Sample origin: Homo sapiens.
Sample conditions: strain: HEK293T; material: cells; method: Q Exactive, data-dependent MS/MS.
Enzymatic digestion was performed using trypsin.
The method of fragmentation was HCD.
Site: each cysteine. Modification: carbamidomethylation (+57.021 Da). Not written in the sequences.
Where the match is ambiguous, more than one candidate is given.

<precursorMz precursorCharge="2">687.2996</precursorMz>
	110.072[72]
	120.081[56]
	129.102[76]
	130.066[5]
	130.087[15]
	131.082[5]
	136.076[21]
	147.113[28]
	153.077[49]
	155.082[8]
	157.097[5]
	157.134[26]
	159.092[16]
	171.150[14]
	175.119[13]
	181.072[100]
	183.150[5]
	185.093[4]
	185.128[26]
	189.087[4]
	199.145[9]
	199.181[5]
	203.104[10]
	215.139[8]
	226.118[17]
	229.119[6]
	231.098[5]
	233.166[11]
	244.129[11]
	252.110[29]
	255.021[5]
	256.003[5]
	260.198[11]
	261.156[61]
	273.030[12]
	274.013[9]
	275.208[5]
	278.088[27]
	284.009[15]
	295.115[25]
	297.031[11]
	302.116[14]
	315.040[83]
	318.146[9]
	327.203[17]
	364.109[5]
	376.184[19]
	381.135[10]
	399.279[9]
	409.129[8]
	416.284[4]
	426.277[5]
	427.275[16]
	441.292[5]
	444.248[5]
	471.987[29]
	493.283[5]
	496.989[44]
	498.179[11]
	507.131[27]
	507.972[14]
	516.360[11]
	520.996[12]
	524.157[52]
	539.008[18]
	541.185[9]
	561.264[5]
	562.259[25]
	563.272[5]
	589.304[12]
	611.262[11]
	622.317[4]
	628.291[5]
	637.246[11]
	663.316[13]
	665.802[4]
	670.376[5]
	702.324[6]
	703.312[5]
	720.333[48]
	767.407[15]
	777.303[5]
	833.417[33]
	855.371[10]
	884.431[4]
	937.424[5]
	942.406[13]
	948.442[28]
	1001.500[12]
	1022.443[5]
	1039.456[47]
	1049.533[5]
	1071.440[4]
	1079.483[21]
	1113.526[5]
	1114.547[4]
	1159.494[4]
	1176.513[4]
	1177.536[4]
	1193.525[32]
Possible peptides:
* [Carbamyl]-HNMDIGTWDNK, firm, 99%
Elemental formula: C57H84N18O20S
Monoisotopic mass: 1372.5830 Da
Order not fixed by the main ion series: none
Peak assignments:
110.072	imm(H)
129.102	y(1)-H2O
130.087	y(1)-NH3
147.113	y(1)
153.077	a(1)
159.092	imm(W)
181.072	b(1)
229.119	internal-DI
244.129	y(2)-NH3
261.156	y(2)
278.088	b(2)-NH3
295.115	b(2)
302.116	internal-WD
376.184	y(3)
409.129	b(3)-NH3
524.157	b(4)-NH3
541.185	b(4)
562.259	y(4)
637.246	b(5)-NH3
663.316	y(5)
702.324	y(6)-H2O
703.312	y(6)-NH3
720.333	y(6)
833.417	y(7)
948.442	y(8)
1079.483	y(9)
1193.525	y(10)